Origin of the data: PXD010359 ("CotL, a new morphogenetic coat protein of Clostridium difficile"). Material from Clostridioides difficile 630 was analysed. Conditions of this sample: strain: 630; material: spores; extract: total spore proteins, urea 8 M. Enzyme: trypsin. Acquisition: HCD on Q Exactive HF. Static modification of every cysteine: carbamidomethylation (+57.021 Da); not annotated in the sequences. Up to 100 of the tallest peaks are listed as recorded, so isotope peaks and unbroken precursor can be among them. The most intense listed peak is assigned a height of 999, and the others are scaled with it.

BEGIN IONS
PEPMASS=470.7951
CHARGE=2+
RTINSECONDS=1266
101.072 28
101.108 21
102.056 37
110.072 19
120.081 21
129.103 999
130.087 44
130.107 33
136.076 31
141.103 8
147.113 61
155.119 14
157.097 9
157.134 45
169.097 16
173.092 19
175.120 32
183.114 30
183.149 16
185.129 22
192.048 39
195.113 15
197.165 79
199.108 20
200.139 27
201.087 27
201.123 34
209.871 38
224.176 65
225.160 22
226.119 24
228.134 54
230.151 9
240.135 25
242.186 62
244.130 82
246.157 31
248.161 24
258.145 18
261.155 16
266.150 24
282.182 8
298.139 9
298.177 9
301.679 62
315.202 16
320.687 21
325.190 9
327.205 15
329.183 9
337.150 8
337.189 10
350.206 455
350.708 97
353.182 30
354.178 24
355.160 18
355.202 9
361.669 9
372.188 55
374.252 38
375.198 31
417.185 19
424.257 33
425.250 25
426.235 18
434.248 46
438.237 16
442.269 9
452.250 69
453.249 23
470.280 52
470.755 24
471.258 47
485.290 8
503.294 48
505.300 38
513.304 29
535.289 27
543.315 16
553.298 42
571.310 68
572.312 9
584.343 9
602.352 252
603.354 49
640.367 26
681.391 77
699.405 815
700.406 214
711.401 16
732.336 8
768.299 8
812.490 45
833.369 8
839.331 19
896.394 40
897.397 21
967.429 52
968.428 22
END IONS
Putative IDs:
* KLPPASVTK | 99%
PTMs: none
Chemical formula: C43H77N11O12
Calculated monoisotopic mass: 939.5753 Da
Precursor mass error: +0.4 ppm
Explained intensity: 68%
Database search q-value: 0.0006
From protein: serine-type D-Ala-D-Ala carboxypeptidase (dacF, Q18BF4)
Protein's organism: Clostridioides difficile
Order not shown by the fragments: A5-V7
Explained peaks: 147.113 = y1 +K; 248.161 = y2 +T; 505.300 = y5 +ASV; 602.352 = y6 +P; 301.679 = y6++; 699.405 = y7 +P; 350.206 = y7++; 812.490 = y8 +L; 242.186 = b2 +KL; 129.103 = y1-H2O; 130.087 = y1-NH3; 230.151 = y2-H2O; 584.343 = y6-H2O; 681.391 = y7-H2O; 224.176 = b2-H2O; 225.160 = b2-NH3; 101.108 = a1; 141.103 = internal-PA-CO; 169.097 = internal-PA; 183.114 = internal-VT-H2O; 195.113 = internal-PP; 201.123 = internal-VT; 240.135 = internal-ASV-H2O; 258.145 = internal-ASV; 266.150 = internal-PPA; 353.182 = internal-PPAS; 452.250 = internal-PPASV; 553.298 = internal-PPASVT; 130.107 = y1-H2O iso1; 350.708 = y7++ iso1; 603.354 = y6 iso1; 700.406 = y7 iso1